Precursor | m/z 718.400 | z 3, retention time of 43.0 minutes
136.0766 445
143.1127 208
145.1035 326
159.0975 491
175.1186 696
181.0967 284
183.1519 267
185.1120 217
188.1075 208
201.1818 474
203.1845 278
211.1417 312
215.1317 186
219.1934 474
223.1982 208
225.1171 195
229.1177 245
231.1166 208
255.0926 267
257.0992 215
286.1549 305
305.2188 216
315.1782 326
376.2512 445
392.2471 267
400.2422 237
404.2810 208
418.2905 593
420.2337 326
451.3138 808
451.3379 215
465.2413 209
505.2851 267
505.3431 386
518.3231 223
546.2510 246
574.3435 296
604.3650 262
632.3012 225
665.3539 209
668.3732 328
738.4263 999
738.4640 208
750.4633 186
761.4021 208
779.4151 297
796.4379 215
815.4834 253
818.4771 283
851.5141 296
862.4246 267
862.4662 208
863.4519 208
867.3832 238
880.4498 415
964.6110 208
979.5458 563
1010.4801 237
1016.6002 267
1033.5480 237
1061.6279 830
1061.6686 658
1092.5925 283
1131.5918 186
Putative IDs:
1. [+304.2054]-SLC[+57.0215]NTVIPIIPLQPQR (0.90)
Modifications: an iTRAQ 8-plex tag on the N-terminus and carbamidomethylation on C3
Theoretical neutral mass: 2152.2345 Da
Share of listed intensity explained: 26%
Backbone bonds with an ion: 9 of 15
Species: Felis catus
Measured neutral mass: 2152.178 Da
Matched peaks:
* 175.1186 = y1 +R
* 738.4263 = y6
* 851.5141 = y7 +I
* 964.6110 = y8 +I
* 1061.6279 = y9 +P
* 392.2471 = b1 +[+304.2054]-S
* 665.3539 = b3 +LC[+57.0215]
* 779.4151 = b4 +N
* 880.4498 = b5 +T
* 1092.5925 = b7 +VI
* 286.1549 = y2-NH3
* 761.4021 = b4-H2O
* 862.4246 = b5-H2O

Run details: Biological source: Felis catus. The sample: time: 7 days post-infection. Protease: trypsin. The instrument used was TripleTOF 5600.